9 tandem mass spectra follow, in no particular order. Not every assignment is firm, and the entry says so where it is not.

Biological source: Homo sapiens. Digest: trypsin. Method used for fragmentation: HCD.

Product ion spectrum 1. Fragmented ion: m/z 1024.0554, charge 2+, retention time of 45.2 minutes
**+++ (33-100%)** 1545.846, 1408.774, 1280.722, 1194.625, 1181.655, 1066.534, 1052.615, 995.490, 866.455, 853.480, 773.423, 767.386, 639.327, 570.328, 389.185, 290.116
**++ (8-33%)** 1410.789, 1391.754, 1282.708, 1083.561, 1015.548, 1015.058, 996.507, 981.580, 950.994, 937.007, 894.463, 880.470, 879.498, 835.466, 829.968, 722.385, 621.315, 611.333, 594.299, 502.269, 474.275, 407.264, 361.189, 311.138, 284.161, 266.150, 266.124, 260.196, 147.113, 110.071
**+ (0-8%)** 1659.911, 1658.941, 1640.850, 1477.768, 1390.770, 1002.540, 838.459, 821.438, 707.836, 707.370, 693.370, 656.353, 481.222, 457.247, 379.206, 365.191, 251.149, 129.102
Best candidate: TGMVIHQVEAKPSVYFIK, confident
PTMs: none; Cleavages seen: 13 of 17
Peak identities: 853.48 -> y7, 773.42 -> y13(2+), 866.46 -> b8, 639.33 -> b6, 767.39 -> b7, 1545.85 -> y13, 1066.53 -> b10, 1280.72 -> y11, 995.49 -> b9, 389.19 -> b4, 1181.66 -> y10, 290.12 -> b3, 1194.63 -> b11, 1408.77 -> y12, 1052.62 -> y9, 570.33 -> y4, 407.26 -> y3, 829.97 -> y14(2+), 1391.75 -> y12-17, 981.58 -> y8, 950.99 -> b17(2+), 1015.55 -> p-17(2+), 611.33 -> a6, 502.27 -> b5, 894.46 -> b16(2+), 835.47 -> y7-18, 266.12 -> internal HQ, 260.20 -> y2, 361.19 -> a4, 621.32 -> b6-18, 1015.06 -> p-18(2+), 474.28 -> a5, 266.15 -> internal PSV-18, 879.50 -> y15(2+), 311.14 -> internal YF, 110.07 -> immonium H, 147.11 -> y1, 284.16 -> internal PSV, 1640.85 -> b15, 707.37 -> internal PSVYFI, 1658.94 -> y14, 1477.77 -> b14, 379.21 -> internal IHQ, 838.46 -> a8, 251.15 -> internal IH, 1390.77 -> y12-18, 129.10 -> y1-18, 365.19 -> internal HQV

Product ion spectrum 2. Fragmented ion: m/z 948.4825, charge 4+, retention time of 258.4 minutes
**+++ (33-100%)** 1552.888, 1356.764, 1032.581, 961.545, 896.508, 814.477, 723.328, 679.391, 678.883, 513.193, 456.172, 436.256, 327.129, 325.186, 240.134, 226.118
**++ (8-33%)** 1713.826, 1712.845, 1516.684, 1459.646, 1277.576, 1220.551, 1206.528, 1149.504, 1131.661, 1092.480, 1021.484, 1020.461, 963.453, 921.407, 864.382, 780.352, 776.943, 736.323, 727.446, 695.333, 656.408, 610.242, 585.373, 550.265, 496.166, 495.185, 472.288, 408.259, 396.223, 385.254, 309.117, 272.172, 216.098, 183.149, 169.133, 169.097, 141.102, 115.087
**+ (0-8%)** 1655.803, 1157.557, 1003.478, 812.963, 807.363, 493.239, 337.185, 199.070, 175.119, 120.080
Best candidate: [Acetyl]-DGQEGPIGPPGPQGEQGVEGAPAAPVPQVAFSAALSLPR, probable
PTMs: acetylation on the N-terminus; Cleavages seen: 14 of 38
Peak identities: 1356.76 -> y13, 679.39 -> y13(2+) isotope, 678.88 -> y13(2+), 226.12 -> internal GAP, 1032.58 -> y10, 961.55 -> y9, 240.13 -> internal APA, 325.19 -> internal VPQ, 896.51 -> y18(2+), 1552.89 -> y15, 436.26 -> internal PAAPV, 814.48 -> y8, 472.29 -> y4, 585.37 -> y5, 656.41 -> y6, 1131.66 -> y11, 272.17 -> y2, 385.25 -> y3, 727.45 -> y7, 776.94 -> y15(2+), 396.22 -> internal PQVA, 120.08 -> immonium F, 337.19 -> internal PAAP, 175.12 -> y1

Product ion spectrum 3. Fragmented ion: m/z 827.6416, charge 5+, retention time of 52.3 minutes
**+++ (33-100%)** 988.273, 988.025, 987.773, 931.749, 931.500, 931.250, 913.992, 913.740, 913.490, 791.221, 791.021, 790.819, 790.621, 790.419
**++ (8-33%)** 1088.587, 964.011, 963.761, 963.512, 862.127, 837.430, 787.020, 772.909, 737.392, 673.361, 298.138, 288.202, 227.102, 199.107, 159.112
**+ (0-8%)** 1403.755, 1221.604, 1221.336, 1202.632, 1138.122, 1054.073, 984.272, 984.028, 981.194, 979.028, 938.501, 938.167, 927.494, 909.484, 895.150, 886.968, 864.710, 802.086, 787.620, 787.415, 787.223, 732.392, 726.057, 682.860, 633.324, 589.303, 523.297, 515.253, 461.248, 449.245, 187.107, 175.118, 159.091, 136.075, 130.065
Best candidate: SVPEAPVGRSTLQEVVGIRSDLAVEAGAPYAERLAAGELR, probable
PTMs: none; Cleavages seen: 11 of 39
Peak identities: 790.82 -> y38(5+) 2nd isotope, 790.62 -> y38(5+) isotope, 791.02 -> y38(5+) 3rd isotope, 790.42 -> y38(5+), 159.11 -> a2, 673.36 -> y12(2+), 837.43 -> y16(2+), 772.91 -> y15(2+), 288.20 -> y2, 862.13 -> y25(3+), 938.50 -> y27(3+) isotope, 187.11 -> b2, 895.15 -> y26(3+), 449.25 -> y12(3+), 136.08 -> immonium Y, 175.12 -> y1, 979.03 -> y19(2+), 938.17 -> y27(3+), 886.97 -> y17(2+)

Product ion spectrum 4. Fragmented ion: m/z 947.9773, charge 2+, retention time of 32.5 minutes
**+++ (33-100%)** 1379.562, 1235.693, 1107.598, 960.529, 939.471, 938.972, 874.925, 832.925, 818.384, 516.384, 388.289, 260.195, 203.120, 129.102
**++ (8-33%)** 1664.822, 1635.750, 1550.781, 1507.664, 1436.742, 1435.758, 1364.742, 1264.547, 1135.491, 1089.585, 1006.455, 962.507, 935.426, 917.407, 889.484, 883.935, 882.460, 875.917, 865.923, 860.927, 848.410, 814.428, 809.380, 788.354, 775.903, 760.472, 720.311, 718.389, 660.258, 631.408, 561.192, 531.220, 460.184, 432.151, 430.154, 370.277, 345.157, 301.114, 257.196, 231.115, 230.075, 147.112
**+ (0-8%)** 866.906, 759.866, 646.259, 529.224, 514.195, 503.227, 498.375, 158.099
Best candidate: MVNDAEKFAEEDKKLK, confident
PTMs: none; Cleavages seen: 15 of 15
Peak identities: 874.93 -> b15(2+), 939.47 -> p-17(2+), 938.97 -> p-18(2+), 1107.60 -> y9, 516.38 -> y4, 818.38 -> b14(2+), 129.10 -> y1-18, 1379.56 -> b12, 203.12 -> a2, 960.53 -> y8, 1235.69 -> y10, 388.29 -> y3, 832.93 -> y14(2+), 260.20 -> y2, 460.18 -> b4, 935.43 -> b8, 231.12 -> b2, 660.26 -> b6, 865.92 -> b15-18(2+), 1364.74 -> y11, 1507.66 -> b13, 718.39 -> y12(2+), 631.41 -> y5, 889.48 -> y7, 1435.76 -> y12, 1006.46 -> b9, 430.15 -> internal NDAE, 809.38 -> b14-18(2+), 531.22 -> b5, 301.11 -> internal NDA, 1135.49 -> b10, 1264.55 -> b11, 370.28 -> y3-18, 917.41 -> b8-18, 1664.82 -> y14, 882.46 -> y15(2+), 775.90 -> y13(2+), 345.16 -> b3, 788.35 -> b7, 1550.78 -> y13, 257.20 -> internal KK, 147.11 -> y1, 230.08 -> internal ND, 1089.59 -> y9-18, 1635.75 -> b14, 503.23 -> a5, 514.20 -> b5-17, 498.38 -> y4-18

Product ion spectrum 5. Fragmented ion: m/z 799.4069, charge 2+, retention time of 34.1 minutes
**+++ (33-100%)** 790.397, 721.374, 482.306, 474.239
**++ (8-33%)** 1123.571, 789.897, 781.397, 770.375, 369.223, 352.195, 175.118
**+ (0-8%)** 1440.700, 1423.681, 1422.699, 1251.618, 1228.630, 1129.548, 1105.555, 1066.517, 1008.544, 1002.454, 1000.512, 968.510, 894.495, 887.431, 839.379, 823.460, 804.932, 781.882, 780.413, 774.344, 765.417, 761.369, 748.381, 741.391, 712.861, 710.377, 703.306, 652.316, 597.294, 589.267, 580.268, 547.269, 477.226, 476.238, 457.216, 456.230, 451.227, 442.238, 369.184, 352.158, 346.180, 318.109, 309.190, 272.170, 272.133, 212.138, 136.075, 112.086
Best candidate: [Acetyl]-NGRVEIIANDQGNR, probable
PTMs: acetylation on the N-terminus; Cleavages seen: 11 of 13
Peak identities: 721.37 -> y13(2+), 474.24 -> y4, 790.40 -> p-18(2+), 175.12 -> y1, 1228.63 -> y11, 887.43 -> y8, 774.34 -> y7, 1000.51 -> y9, 1129.55 -> y10, 712.86 -> y13-17(2+), 456.23 -> y4-18, 457.22 -> y4-17, 442.24 -> internal GRVE, 272.13 -> y2-17, 703.31 -> y6, 589.27 -> y5, 112.09 -> immonium R-17, 346.18 -> y3, 1423.68 -> b13

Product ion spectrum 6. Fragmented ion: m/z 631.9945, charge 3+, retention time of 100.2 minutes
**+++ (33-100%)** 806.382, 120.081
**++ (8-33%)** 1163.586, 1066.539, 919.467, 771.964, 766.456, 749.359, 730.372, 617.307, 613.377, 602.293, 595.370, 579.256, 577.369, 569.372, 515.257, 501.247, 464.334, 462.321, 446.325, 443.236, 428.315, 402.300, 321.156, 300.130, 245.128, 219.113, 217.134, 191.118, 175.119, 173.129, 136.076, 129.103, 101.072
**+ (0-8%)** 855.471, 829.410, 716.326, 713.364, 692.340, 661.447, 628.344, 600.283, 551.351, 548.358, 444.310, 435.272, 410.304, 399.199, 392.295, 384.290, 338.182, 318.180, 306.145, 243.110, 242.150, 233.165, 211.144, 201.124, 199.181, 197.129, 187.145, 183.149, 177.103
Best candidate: AFVGNQLPFIGFTYYR as its M+1 isotope, probable
PTMs: none; Cleavages seen: 12 of 15
Peak identities: 120.08 -> immonium F, 806.38 -> y6, 1163.59 -> y9, 191.12 -> a2, 219.11 -> b2, 175.12 -> y1, 919.47 -> y7, 602.29 -> y4, 217.13 -> internal PF-28, 245.13 -> internal PF, 749.36 -> y5, 136.08 -> immonium Y, 617.31 -> b6, 501.25 -> y3, 300.13 -> internal GNQ, 1066.54 -> y8, 101.07 -> immonium Q, 321.16 -> y2-17, 713.36 -> b7-17, 211.14 -> internal LP, 183.15 -> internal LP-28, 600.28 -> b6-17, 338.18 -> y2, 243.11 -> internal NQ, 399.20 -> internal VGNQ, 318.18 -> b3, 242.15 -> internal QL, 306.15 -> internal GFT

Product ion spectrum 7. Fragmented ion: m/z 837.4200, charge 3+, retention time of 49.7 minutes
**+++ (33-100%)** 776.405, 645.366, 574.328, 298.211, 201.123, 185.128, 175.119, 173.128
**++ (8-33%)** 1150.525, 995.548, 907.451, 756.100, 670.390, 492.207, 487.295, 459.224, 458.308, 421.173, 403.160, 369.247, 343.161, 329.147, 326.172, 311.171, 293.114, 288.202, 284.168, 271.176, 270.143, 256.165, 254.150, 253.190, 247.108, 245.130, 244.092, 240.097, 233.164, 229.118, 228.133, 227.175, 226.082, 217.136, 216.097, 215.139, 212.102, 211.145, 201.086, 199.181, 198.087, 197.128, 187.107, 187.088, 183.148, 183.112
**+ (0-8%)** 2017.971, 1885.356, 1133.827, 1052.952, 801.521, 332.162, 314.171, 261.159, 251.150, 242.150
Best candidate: LAILAEQYEQSINEMMASQALR as its M+1 isotope, probable
PTMs: none; Cleavages seen: 10 of 21
Peak identities: 175.12 -> y1, 185.13 -> b2, 776.41 -> y7, 574.33 -> y5, 645.37 -> y6, 298.21 -> b3, 288.20 -> y2, 907.45 -> y8, 1150.53 -> y10, 421.17 -> internal EQY, 369.25 -> internal AILA, 271.18 -> y2-17, 329.15 -> internal AEQ, 487.30 -> y4, 403.16 -> internal EQY-18, 492.21 -> internal AEQY, 314.17 -> internal LAE

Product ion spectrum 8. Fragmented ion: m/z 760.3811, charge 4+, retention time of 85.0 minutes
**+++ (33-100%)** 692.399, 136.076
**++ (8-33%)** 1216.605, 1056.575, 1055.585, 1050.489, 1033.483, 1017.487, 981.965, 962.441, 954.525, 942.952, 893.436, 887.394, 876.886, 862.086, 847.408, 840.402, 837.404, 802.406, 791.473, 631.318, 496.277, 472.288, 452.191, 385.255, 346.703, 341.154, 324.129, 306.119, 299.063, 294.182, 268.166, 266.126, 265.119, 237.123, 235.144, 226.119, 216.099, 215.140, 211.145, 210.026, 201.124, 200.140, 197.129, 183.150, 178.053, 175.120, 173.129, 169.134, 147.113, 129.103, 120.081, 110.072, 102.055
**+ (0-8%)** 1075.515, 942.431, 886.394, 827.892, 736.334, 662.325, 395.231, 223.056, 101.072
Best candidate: [Acetyl]-ADHQPLTEASYVNLPTIALC[Carbamidomethyl]NTDSPLR, possible
Peak identities: 136.08 -> immonium Y, 472.29 -> y4, 110.07 -> immonium H, 175.12 -> y1, 385.26 -> y3, 802.41 -> y7, 962.44 -> y8, 102.06 -> immonium E, 101.07 -> immonium Q, 1075.52 -> y9

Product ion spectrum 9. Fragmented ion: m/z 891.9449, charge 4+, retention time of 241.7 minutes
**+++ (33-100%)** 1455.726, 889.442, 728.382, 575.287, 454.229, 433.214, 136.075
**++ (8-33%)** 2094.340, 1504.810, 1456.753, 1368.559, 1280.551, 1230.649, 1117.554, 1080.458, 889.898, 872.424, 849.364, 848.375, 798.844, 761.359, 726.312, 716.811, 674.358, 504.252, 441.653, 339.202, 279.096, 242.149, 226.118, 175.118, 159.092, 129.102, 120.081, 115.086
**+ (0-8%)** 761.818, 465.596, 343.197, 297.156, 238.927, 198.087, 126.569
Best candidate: YAGEFEHVFEASTAGVTLQAPQLDINTVAAGGGSR as its M+1 isotope, probable
PTMs: none; Cleavages seen: 13 of 34
Peak identities: 575.29 -> y7, 728.38 -> y15(2+), 889.44 -> y10, 433.21 -> y5, 454.23 -> internal PQLD, 136.08 -> immonium Y, 504.25 -> y6, 674.36 -> y8, 120.08 -> immonium F, 1117.55 -> y12, 1280.55 -> b11, 1230.65 -> y13, 226.12 -> internal PQ, 1080.46 -> b9, 889.90 -> b17-18(2+), 798.84 -> b15(2+), 872.42 -> y10-17, 848.38 -> b16(2+), 242.15 -> internal LQ, 339.20 -> internal PQL, 175.12 -> y1, 343.20 -> internal TLQ, 297.16 -> internal QAP